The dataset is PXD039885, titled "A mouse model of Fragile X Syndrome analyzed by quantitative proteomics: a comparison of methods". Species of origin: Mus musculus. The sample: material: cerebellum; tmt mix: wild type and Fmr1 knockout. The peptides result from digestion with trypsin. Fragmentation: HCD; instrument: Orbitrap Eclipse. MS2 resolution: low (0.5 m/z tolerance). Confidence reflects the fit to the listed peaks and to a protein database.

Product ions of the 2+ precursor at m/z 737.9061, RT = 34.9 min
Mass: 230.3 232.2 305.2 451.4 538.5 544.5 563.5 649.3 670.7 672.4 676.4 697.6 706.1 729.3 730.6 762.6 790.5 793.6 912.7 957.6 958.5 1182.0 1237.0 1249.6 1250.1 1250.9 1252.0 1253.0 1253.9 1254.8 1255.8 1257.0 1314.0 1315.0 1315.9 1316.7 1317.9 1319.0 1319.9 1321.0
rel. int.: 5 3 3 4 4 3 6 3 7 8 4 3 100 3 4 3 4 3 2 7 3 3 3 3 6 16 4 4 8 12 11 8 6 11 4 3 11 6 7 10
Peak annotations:
451.4  y1 +K(tmtpro)
538.5  y2 +S
912.7  y5 +LNM(ox)
563.5  b2 +(tmtpro)-EE
676.4  b3 +L
790.5  b4 +N
762.6  a4
Top candidate: (tmtpro)-EELNM(ox)SK(tmtpro) - 90%
Theoretical neutral mass: 1473.7994 Da
Precursor mass error: -1.2 ppm
Share of listed intensity explained: 9%
Cleavages seen: 5 of 6
Organism: Mus musculus
Measured neutral mass: 1473.798 Da